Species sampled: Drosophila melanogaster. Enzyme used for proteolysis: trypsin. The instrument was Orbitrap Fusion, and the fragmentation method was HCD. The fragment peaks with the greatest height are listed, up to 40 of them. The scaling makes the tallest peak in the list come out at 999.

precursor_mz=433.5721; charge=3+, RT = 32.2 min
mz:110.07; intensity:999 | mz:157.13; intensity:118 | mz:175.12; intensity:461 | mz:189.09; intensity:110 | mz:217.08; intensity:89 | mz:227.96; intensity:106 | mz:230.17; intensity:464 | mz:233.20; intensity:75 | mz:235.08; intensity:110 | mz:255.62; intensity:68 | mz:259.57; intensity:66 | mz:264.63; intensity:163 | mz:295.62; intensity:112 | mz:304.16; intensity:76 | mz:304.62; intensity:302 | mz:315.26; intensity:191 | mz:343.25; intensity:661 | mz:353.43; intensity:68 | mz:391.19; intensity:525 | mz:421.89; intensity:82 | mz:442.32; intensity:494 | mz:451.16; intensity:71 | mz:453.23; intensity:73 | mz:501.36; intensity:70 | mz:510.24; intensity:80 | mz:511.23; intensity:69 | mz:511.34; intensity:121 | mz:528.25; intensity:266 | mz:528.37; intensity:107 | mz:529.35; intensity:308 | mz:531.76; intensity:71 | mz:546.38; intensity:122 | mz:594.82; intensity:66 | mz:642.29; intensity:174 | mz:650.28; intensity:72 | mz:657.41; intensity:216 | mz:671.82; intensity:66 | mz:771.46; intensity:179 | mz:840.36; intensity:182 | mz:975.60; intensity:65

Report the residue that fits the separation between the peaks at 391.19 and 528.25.
It works out to 137.06, which fits histidine (H) (residue mass 137.06).

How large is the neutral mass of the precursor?
1297.694 Da, i.e. (m/z − 1.00728) × 3.

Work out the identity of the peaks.
y1 +R 175.12; y2 +E 304.16; y3 +S 391.19; y4 +H 528.25; y4(2+) 264.63; y5 +N 642.29; b1 +(+229.16)-I 343.25; b2 +V 442.32; b3 +S 529.35; b4 +Q 657.41; b5 +N 771.46; y4-H2O 510.24; y4-NH3 511.23; y4-H2O(2+) 255.62; y7-NH3 840.36; b3-H2O 511.34; a1 315.26; a3 501.36; internal SE-CO 189.09; internal SE 217.08; Imm-H 110.07; cleaved tag 230.17

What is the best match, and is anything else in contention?
(+229.16)-IVSQNHSER (confident)